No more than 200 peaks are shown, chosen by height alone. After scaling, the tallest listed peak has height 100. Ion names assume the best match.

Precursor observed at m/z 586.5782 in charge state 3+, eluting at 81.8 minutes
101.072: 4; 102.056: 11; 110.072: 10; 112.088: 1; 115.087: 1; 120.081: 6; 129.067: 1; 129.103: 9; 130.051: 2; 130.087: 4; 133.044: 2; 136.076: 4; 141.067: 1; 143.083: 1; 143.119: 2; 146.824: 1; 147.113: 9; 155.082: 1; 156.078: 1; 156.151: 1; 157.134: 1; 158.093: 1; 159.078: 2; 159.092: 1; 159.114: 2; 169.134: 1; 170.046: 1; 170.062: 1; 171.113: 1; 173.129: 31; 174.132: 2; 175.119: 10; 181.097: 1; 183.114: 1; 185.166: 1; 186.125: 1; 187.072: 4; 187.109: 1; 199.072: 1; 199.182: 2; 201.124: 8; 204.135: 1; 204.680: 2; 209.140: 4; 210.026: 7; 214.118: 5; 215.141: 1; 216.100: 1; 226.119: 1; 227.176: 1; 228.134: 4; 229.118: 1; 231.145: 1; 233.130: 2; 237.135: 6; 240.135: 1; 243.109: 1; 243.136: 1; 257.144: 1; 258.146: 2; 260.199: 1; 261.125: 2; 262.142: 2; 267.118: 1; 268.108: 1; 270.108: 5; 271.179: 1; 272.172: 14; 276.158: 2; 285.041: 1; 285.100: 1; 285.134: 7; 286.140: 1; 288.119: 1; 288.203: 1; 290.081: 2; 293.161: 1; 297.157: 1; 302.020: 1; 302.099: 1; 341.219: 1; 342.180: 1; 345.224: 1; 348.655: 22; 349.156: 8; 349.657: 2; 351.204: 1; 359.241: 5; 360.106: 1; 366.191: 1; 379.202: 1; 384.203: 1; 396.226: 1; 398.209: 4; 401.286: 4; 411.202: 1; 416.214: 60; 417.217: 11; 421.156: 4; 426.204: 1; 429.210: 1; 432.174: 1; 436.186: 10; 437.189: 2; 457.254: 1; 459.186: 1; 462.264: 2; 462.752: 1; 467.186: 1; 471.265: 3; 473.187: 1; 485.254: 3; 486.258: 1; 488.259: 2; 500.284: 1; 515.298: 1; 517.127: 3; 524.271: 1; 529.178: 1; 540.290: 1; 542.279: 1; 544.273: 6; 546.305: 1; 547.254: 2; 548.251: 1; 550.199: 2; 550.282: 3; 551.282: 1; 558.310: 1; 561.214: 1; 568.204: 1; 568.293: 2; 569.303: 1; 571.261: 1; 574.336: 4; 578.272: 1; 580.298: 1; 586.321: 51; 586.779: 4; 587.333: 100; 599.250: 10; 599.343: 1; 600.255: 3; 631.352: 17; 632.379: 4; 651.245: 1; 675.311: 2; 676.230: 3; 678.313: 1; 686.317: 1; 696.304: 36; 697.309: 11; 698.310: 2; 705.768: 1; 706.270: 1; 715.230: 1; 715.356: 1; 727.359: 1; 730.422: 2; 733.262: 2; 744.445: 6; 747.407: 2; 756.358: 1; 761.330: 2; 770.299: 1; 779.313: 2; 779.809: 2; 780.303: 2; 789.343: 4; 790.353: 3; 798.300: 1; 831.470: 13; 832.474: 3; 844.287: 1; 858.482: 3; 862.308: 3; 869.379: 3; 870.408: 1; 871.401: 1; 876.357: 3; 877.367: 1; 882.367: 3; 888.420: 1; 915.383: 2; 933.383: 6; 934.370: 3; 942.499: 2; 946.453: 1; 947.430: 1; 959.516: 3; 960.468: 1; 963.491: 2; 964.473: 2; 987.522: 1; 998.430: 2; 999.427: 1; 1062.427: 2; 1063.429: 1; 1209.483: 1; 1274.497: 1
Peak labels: 102.056 immonium E, 110.072 immonium H, 120.081 immonium F, 129.103 y1-H2O, 130.087 y1-NH3, 133.044 immonium C(cam), 136.076 immonium Y, 147.113 y1, 173.129 a2, 174.132 a2 iso1, 183.114 b2-H2O, 201.124 b2, 258.146 y2-H2O, 276.158 y2, 302.099 EDG internal, 348.655 y5 2+, 349.156 y5 2+ iso1, 349.657 y5 2+ iso2, 421.156 PYC[+57.0215] internal, 432.174 FHM[+15.9949] internal, 436.186 y3, 437.189 y3 iso1, 457.254 a4, 485.254 b4, 486.258 b4 iso1, 550.199 EPYC[+57.0215] internal, 561.214 FHM[+15.9949]E internal, 568.293 b5-CH4SO, 599.250 y4, 600.255 y4 iso1, 696.304 y5, 697.309 y5 iso1, 698.310 y5 iso2, 705.768 y11 2+, 706.270 y11 2+ iso1, 761.330 b6, 770.299 y12-H2O 2+, 779.313 y12 2+, 779.809 y12 2+ iso1, 869.379 b8-CH4SO, 876.357 b7, 877.367 b7 iso1, 882.367 y7, 933.383 b8, 998.430 b9-CH4SO, 999.427 b9-CH4SO iso1, 1062.427 b9, 1063.429 b9 iso1, 1209.483 y10-CH4SO
Suggested sequence: SLFHM[+15.9949]EDGEPYC[+57.0215]EK, probability 99%
Mods: oxidation on M5 and carbamidomethylation on C12
Calculated monoisotopic mass: 1756.7073 Da
Mass error: +3.1 ppm
Protein: LIM domain-binding protein 3 (LDB3, O75112)
Termini: one end was not made by the enzyme

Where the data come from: Material from Homo sapiens was analysed. The sample: run type: pooled QC; method: Q Exactive HF-X, label-free data-dependent acquisition, unfractionated. The digest was prepared with trypsin. Fragmented using HCD.